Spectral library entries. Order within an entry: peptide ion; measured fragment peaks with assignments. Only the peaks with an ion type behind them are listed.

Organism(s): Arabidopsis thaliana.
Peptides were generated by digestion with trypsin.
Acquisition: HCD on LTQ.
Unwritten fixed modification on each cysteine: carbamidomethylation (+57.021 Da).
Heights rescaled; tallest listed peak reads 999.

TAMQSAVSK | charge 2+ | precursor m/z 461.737
101.07 214 imm(Q)
104.05 342 imm(M)
129.10 729 y1-H2O
130.09 335 y1-NH3
145.10 999 a2
147.11 654 y1
173.09 560 b2
234.14 279 y2
375.69 108 y7^2
404.25 168 y4
491.28 315 y5
602.32 154 y6-NH3
619.34 293 y6
750.38 413 y7
Conf.: 0.99

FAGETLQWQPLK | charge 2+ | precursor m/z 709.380
101.07 64 imm(Q)
102.06 56 imm(E)
120.08 999 imm(F)
129.10 124 y1-H2O
130.09 91 y1-NH3
147.11 249 y1
159.09 243 imm(W)
183.15 108 int PL-CO
187.07 112 int GE
187.14 60 int TL-CO
191.12 531 a2
197.13 48 int TL-H2O
211.14 82 int PL
215.14 50 int TL
219.11 413 b2
242.15 63 int LQ
258.11 61 int AGE
260.20 70 y2
270.11 62 int GET-H2O
276.13 154 b3
288.12 93 int GET
315.14 52 int QW
343.20 53 int TLQ
357.25 608 y3
377.18 88 a4
405.17 71 b4
443.20 51 int QWQ
467.30 59 y4-H2O
468.28 103 y4-NH3
485.31 60 y4
671.39 133 y5
782.42 65 y6-NH3
799.45 123 y6
912.53 105 y7
1013.58 158 y8
1199.64 183 y10
1270.68 50 y11
Conf.: 0.99

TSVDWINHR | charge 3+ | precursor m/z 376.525
110.07 354 imm(H)
159.09 716 imm(W)
161.09 580 a2
175.12 874 y1
189.09 285 b2
312.18 247 y2
354.68 182 y5-NH3^2
363.20 253 y5^2
409.19 159 y3-NH3
420.71 290 y6^2
426.22 744 y3
522.27 109 y4-NH3
539.30 999 y4
725.38 423 y5
840.41 484 y6
Conf.: 0.99

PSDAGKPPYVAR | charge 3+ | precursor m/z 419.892
136.08 318 imm(Y)
157.10 142 a2
158.09 86 y1-NH3
175.12 999 y1
257.16 65 int AGK
300.12 109 b3
303.17 135 y5^2
351.70 304 y6^2
508.29 73 y4
556.27 80 b6
580.81 101 y11^2
605.34 300 y5
702.39 633 y6
Conf.: 0.98